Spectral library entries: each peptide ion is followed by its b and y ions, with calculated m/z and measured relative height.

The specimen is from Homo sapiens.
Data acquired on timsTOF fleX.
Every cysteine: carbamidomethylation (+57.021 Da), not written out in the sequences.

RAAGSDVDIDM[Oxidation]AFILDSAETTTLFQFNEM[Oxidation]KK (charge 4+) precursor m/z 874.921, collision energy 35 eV
558.263 539 b6
574.256 591 b11++
609.775 539 b12++
657.331 999 b7
683.309 573 b13++
812.397 582 y6
895.935 382 y15++
953.449 400 y16++
1000.469 182 b10
1009.991 513 y17++
1066.533 556 y18++
1140.067 400 y19++
1249.103 417 y21++

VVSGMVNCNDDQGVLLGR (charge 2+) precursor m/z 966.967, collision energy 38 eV
345.224 999 y3
458.309 528 y4
742.457 365 y7
972.511 327 y9
1360.627 86 y12

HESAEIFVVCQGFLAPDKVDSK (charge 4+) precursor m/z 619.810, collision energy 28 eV
407.690 818 b7++
430.230 653 y8++
448.240 189 y4
554.221 409 b5
588.817 708 y11++
652.846 802 y12++
667.305 566 b6
732.861 999 y13++
782.395 511 y14++
788.415 511 y7
814.373 472 b7
831.930 338 y15++
859.452 346 y8
905.464 480 y16++
913.441 409 b8
962.006 307 y17++
972.536 228 y9
1012.510 456 b9
1119.604 299 y10
1176.626 322 y11
1304.684 205 y12

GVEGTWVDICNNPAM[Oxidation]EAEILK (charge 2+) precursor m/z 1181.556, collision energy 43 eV
260.197 734 y2
373.281 999 y3
502.324 658 y4
630.288 278 b6
729.357 582 b7
844.384 392 b8
957.468 430 b9
1017.529 152 y9
1131.571 468 y10
1345.584 367 b12
1405.645 139 y12

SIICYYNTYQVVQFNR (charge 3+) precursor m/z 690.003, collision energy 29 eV
564.289 755 y4
663.357 755 y5
762.426 999 y6
797.886 987 y12++
800.365 292 b6
890.484 682 y7
1154.595 877 y9
1178.519 634 b9
1268.638 463 y10
1306.577 122 b10

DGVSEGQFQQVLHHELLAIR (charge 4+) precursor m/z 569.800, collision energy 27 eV
359.240 435 y3
551.330 461 y9++
585.408 376 y5
600.864 726 y10++
664.893 700 y11++
714.451 350 y6
728.923 999 y12++
802.457 580 y13++
820.347 307 b8
851.510 649 y7
894.997 350 y15++
988.569 452 y8

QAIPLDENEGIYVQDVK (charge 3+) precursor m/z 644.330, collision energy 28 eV
313.187 257 b3
376.203 584 y6++
489.267 280 y4
523.324 345 b5
582.798 444 y10++
588.335 222 y5
638.351 304 b6
647.320 321 y11++
751.398 999 y6
767.393 310 b7
809.902 415 y14++
864.483 257 y7
866.444 275 y15++
881.436 327 b8
921.504 467 y8
1010.479 134 b9
1050.547 169 y9
1067.500 286 b10
1164.589 53 y10
1293.632 53 y11

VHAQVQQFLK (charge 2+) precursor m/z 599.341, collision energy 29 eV
663.357 363 b6
762.451 418 y6
791.416 999 b7
890.509 545 y7
938.484 708 b8
961.547 454 y8

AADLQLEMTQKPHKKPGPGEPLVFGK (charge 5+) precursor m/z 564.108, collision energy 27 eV
450.271 292 y4
472.266 244 y9++
499.251 268 b5
549.303 999 y11++
563.355 889 y5
612.335 341 b6
741.378 110 b7
943.525 451 y9
973.055 244 y18++
1097.599 755 y11

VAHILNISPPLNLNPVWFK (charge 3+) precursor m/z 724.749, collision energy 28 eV
308.172 347 b3
381.237 486 b7++
421.256 326 b4
424.753 368 b8++
473.279 389 b9++
480.261 389 y3
521.806 333 b10++
534.340 715 b5
578.348 381 b11++
614.348 645 y10++
635.369 590 b12++
648.383 493 b6
662.874 999 y11++
676.382 243 y5
691.911 527 b13++
706.390 645 y12++
748.933 395 b14++
761.467 389 b7
790.425 638 y6
848.499 493 b8
903.509 257 y7
945.552 229 b9
1017.552 132 y8
1130.636 402 y9
1155.688 298 b11
1227.688 333 y10
1324.741 160 y11
1411.773 229 y12